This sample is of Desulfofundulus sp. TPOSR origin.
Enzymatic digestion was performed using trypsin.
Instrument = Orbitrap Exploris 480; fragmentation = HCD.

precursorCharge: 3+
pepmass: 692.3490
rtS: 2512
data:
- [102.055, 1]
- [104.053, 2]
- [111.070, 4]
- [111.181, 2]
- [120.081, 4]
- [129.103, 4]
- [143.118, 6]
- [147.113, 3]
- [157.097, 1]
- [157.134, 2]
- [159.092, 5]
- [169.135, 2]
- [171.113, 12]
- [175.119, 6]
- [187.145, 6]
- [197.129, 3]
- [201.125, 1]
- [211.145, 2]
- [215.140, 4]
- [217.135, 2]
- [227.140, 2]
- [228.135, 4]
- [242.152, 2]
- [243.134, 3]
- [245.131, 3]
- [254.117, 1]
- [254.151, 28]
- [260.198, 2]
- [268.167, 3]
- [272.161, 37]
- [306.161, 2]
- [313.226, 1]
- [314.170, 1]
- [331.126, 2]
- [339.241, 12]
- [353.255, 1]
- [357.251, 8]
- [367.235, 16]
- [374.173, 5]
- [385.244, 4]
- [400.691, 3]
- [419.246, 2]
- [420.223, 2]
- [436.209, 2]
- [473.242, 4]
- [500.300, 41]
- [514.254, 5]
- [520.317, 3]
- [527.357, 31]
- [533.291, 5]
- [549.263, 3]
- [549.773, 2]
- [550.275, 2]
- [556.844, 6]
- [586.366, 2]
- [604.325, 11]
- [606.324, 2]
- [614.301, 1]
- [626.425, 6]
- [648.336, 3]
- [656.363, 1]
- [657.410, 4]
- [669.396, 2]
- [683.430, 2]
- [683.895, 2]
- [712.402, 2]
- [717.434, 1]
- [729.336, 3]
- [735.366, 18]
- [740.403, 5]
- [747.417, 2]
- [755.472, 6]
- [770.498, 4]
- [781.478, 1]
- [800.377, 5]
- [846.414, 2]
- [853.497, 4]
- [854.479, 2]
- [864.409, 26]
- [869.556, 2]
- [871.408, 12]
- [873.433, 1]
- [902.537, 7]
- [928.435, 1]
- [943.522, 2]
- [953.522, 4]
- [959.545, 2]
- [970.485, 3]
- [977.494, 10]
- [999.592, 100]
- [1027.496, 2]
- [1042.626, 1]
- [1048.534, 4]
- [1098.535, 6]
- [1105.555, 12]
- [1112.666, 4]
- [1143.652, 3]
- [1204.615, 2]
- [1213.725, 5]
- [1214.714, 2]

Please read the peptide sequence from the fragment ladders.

Given a precursor m/z of 692.3490 and a charge of 3+, the neutral mass equals 2074.025 Da.

Reading from the C-terminal end, the y series starts at water plus a proton (19.018):
y1 175.119: +156.101 = R
y2 306.161: +131.042 = M
y3 419.246: +113.085 = L/I
y4 533.291: +114.045 = N
y5 604.325: +71.034 = A
y6 735.366: +131.041 = M
y7 864.409: +129.043 = E
y8 977.494: +113.085 = L/I
y9 1048.534: +71.040 = A
y10 1105.555: +57.021 = G
y11 1204.615: +99.060 = V
Beyond the last y ion, up to the whole peptide (MH+): 870.42 = a gap, left open

Start at 1.007 (a proton) and follow the b series from the N-terminus:
b(n) 614.301: +613.294 = a gap, left open
b(n) 729.336: +115.035 = D
b(n) 800.377: +71.041 = A
b(n) 871.408: +71.031 = A
b(n) 970.485: +99.077 = V
b(n) 1027.496: +57.011 = G
b(n) 1098.535: +71.039 = A

Partial sequence: <gap 613.294>DAAVGALEMANLMR. Leu and Ile weigh the same, so both are written L.

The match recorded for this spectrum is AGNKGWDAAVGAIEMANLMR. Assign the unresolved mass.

AGNKGW weighs 613.297, for the gap of 613.294.
Calculated mass 2074.009 Da; observed 2074.025 Da.

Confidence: 0.99
Fragment annotation: 102.055 is immonium E | 104.053 is immonium M | 159.092 is immonium W | 175.119 is y1 | 228.135 is int. AVG | 242.152 is int. AAV | 306.161 is y2 | 314.170 is int. AIE | 374.173 is int. IEM | 400.691 is b8++ | 419.246 is y3 | 436.209 is b9++ | 514.254 is b11++ | 533.291 is y4 | 549.773 is b12++ | 604.325 is y5 | 614.301 is b6 | 729.336 is b7 | 735.366 is y6 | 800.377 is b8 | 864.409 is y7 | 871.408 is b9 | 970.485 is b10 | 977.494 is y8 | 1027.496 is b11 | 1048.534 is y9 | 1098.535 is b12 | 1105.555 is y10 | 1204.615 is y11
Looks chimeric with: VLAEKDPGKLPWGELGVDIVVESTGR (4+, m/z 691.88): 420.223 is y4 | 549.263 is y5 | 648.336 is y6 | 656.363 is b6